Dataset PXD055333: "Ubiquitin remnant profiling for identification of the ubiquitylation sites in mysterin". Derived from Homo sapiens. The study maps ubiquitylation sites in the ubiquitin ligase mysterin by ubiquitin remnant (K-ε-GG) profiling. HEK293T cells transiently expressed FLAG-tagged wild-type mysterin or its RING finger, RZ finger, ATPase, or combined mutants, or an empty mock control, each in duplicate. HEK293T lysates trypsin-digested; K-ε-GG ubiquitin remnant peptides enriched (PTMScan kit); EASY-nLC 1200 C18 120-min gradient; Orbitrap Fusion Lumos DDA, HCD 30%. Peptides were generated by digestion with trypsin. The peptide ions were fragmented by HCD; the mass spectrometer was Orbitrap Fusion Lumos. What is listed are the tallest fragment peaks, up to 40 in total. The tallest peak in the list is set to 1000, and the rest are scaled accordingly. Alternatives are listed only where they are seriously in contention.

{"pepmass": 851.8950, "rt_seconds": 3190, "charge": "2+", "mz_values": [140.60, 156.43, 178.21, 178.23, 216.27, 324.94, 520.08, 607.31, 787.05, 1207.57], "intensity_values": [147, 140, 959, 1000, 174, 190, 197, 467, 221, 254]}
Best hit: FGQYNK(+114.04)EDPTSFR (60%)
Measured neutral mass: 1701.775 Da
Marked peaks: {"y5": 607.31, "y9": 1207.57}